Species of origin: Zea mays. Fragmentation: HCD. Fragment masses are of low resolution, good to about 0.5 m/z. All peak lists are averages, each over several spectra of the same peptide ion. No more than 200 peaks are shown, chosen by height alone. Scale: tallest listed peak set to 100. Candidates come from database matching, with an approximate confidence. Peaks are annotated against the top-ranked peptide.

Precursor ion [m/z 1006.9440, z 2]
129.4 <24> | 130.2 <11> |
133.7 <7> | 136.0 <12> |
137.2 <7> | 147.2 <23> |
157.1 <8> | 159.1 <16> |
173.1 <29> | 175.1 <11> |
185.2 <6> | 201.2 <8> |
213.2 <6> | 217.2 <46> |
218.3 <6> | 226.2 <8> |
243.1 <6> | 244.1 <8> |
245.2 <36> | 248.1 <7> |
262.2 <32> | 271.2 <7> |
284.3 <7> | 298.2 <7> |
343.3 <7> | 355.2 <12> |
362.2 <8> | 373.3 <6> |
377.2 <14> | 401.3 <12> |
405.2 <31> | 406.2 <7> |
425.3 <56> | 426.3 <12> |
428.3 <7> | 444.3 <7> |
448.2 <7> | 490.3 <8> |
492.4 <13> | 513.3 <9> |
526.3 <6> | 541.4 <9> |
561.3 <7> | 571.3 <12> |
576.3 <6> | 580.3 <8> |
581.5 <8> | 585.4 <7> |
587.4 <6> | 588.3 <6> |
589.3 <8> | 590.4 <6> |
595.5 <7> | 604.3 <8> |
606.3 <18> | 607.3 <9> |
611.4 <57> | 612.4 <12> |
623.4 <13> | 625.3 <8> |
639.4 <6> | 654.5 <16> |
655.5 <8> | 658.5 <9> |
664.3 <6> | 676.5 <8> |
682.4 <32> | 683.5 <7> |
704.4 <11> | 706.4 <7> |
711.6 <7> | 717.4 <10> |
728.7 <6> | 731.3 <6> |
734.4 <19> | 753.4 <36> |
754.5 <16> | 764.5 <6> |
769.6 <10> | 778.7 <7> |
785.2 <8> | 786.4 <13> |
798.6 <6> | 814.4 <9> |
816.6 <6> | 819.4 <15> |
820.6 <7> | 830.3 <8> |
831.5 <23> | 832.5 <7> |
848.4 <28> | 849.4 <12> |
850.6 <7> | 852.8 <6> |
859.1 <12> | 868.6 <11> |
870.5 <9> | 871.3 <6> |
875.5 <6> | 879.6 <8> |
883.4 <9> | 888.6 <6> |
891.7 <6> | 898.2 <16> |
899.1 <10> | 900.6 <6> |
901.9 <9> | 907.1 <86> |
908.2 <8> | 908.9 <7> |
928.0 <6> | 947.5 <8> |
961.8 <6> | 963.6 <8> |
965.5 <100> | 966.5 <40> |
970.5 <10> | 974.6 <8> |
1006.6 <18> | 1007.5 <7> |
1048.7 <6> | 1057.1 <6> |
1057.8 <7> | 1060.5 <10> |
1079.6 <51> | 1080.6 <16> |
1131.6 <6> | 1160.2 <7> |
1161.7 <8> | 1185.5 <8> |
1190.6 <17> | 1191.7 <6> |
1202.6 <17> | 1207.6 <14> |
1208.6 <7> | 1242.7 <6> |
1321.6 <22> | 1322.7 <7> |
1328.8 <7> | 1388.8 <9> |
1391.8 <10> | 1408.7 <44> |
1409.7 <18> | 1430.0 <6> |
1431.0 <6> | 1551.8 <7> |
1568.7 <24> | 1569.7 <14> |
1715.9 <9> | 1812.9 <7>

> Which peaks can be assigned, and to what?
- y1 +K, 147.2
- y2 +D, 262.2
- y3 +Y, 425.3
- y4 +W, 611.4
- y5 +A, 682.4
- y6 +A, 753.4
- y7 +D, 868.6
- y8 +P, 965.5
- y9 +N, 1079.6
- y10 +Q, 1207.6
- y10^2+, 604.3
- y11 +N, 1321.6
- y12 +S, 1408.7
- y13 +C(cam), 1568.7
- y14 +F, 1715.9
- y15 +P, 1812.9
- y15^2+, 907.1
- y16^2+ +I, 963.6
- b2 +SI, 201.2
- b3 +P, 298.2
- y2-H2O, 244.1
- y2-NH3, 245.2
- y8-H2O, 947.5
- y10-NH3, 1190.6
- y13-NH3, 1551.8
- b5-H2O, 587.4
- b11-H2O, 1242.7
- a2, 173.1
- W immonium, 159.1
- y3 iso1, 426.3
- y4 iso1, 612.4
- y5 iso1, 683.5
- y6 iso1, 754.5
- y8 iso1, 966.5
- y9 iso1, 1080.6
- y10-NH3 iso1, 1191.7
- y10 iso1, 1208.6
- y11 iso1, 1322.7
- y12 iso1, 1409.7
- y13 iso1, 1569.7

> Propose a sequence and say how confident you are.
SIPFC(cam)SNQNPDAAWYDK
P(correct): 0.99

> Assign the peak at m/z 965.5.
m/z 965.5: y8, the last 8 residues (PDAAWYDK), charge 1+.

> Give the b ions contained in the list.
b2 and b3.

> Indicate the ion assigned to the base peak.
The identity of the m/z 965.5 peak is y8: the last 8 residues (PDAAWYDK), charge 1+.

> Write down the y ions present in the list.
y1, y2, y3, y4, y5, y6, y7, y8, y9, y10, y11, y12, y13, y14, y15 and y16.